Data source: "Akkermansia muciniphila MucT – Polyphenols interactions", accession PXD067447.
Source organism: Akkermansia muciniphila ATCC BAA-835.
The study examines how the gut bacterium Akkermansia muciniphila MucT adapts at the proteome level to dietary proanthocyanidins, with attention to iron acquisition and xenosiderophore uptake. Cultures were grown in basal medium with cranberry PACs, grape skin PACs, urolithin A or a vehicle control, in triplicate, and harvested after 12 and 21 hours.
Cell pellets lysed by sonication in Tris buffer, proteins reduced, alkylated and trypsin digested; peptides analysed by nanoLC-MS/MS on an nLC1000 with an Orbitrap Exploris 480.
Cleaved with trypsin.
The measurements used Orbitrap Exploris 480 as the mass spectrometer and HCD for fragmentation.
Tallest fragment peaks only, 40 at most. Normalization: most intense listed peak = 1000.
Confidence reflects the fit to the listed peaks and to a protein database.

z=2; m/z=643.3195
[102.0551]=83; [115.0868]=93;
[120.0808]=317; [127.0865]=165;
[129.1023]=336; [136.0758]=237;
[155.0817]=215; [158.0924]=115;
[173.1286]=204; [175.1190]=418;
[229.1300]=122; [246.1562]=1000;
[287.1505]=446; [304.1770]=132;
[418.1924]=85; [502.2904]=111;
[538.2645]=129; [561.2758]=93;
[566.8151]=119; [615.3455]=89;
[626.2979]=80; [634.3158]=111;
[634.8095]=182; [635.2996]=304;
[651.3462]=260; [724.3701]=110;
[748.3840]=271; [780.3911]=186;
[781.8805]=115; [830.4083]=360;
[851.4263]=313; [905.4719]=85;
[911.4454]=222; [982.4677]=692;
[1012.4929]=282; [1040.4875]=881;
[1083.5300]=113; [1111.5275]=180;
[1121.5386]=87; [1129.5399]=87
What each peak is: 175.1190 (y1), 246.1562 (y2), 538.2645 (y4), 651.3462 (y5), 780.3911 (y6), 851.4263 (y7), 982.4677 (y8), 304.1770 (b2), 635.2996 (b5), 748.3840 (b6), 911.4454 (b7), 1040.4875 (b8), 1111.5275 (b9), 158.0924 (y1-NH3), 229.1300 (y2-NH3), 1121.5386 (y9-NH3), 561.2758 (y9-NH3²⁺), 287.1505 (b2-NH3), 418.1924 (b3-NH3), 1012.4929 (a8), 1083.5300 (a9), 634.3158 (precursor-H2O²⁺), 634.8095 (precursor-NH3²⁺), 102.0551 (E immonium), 120.0808 (F immonium), 136.0758 (Y immonium)
Best hit: FRMAELYEAR
Reliability: 0.90
Mods: none
Molecular formula: C57H88N16O16S
Bonds covered: 8 of 9
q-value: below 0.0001
From protein: Tetratricopeptide TPR_2 repeat protein (Amuc_0610, B2UPH0)
Protein positions: 81-90
Protein's organism: Akkermansia muciniphila
Measured neutral mass: 1284.624 Da
Stretches of unproven order: F1-R2